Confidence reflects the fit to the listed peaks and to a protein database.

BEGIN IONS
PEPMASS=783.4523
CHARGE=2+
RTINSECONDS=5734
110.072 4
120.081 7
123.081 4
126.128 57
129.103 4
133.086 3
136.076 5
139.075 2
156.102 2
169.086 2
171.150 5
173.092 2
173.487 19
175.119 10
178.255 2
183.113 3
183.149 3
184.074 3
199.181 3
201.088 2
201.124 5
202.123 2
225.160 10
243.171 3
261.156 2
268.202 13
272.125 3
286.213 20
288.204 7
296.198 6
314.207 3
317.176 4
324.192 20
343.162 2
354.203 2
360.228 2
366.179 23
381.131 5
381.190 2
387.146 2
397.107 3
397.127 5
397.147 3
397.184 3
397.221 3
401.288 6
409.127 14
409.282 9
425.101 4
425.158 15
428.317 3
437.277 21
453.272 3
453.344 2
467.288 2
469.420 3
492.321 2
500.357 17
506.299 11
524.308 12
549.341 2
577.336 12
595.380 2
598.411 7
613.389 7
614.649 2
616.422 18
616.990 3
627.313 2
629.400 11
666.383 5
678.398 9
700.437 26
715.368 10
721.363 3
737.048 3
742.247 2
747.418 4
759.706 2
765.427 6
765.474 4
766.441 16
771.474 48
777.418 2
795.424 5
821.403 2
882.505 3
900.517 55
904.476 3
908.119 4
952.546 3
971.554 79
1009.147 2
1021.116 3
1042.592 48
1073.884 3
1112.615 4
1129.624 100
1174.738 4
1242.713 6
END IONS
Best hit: Q[Ammonia-loss]VLLSAAEAAEVILR
Match confidence: leaning
Competing matches: -
Labelled peaks:
173.092: int AE-28
175.119: y1
183.113: a2
201.088: int AE
201.124: int LS
272.125: int AAE
288.204: y2
296.198: a3
314.207: int LLS
324.192: b3
343.162: int AAEA
401.288: y3
409.282: a4
437.277: b4
500.357: y4
506.299: b5-18
524.308: b5
577.336: b6-18
629.400: y5
666.383: b7
678.398: y13(2+)
700.437: y6
771.474: y7
777.418: b8-18
795.424: b8
882.505: y8-18
900.517: y8
971.554: y9
1042.592: y10
1129.624: y11
1242.713: y12

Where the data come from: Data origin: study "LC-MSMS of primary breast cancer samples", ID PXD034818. Sample from Homo sapiens. Experimental condition: material: primary breast tumour tissue; clinical group: triple-negative breast cancer; treatment: none (no chemotherapy before resection); extract: MHC class I-associated peptides. Proteins were proteolysed with trypsin. Measured on Orbitrap Fusion.